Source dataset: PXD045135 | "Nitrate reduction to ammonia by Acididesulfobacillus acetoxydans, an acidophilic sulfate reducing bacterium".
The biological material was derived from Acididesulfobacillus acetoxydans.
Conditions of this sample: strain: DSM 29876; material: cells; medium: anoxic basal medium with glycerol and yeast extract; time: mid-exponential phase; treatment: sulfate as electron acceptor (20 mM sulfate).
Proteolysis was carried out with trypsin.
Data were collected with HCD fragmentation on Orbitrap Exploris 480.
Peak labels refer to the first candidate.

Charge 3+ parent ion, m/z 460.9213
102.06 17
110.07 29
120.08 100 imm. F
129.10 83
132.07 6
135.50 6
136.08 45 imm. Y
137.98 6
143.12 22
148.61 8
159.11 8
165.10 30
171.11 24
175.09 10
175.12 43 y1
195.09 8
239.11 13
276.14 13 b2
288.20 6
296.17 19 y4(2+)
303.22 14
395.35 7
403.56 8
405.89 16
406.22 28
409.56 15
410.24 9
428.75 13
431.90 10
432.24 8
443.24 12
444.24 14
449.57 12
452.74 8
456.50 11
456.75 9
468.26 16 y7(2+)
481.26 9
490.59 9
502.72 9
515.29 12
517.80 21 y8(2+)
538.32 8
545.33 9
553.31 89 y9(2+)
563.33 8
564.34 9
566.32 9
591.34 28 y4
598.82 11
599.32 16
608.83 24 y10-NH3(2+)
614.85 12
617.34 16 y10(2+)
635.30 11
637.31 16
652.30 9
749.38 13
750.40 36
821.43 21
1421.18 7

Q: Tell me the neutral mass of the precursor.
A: Mass (neutral) 1379.742 Da, computed as (m/z − 1.00728) × 3.

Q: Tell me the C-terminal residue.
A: The residue is arginine (R).

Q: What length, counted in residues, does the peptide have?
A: A total of 11 residues.

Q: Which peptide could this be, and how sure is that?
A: FQAVTKDYPRR
Certainty: high

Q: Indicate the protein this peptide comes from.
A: protein-tyrosine-phosphatase (DEACI_2071, A0A8S0Y0I0), residues 232 to 242.

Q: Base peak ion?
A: m/z 120.08 = imm. F; the immonium ion of phenylalanine.

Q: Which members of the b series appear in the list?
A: b2.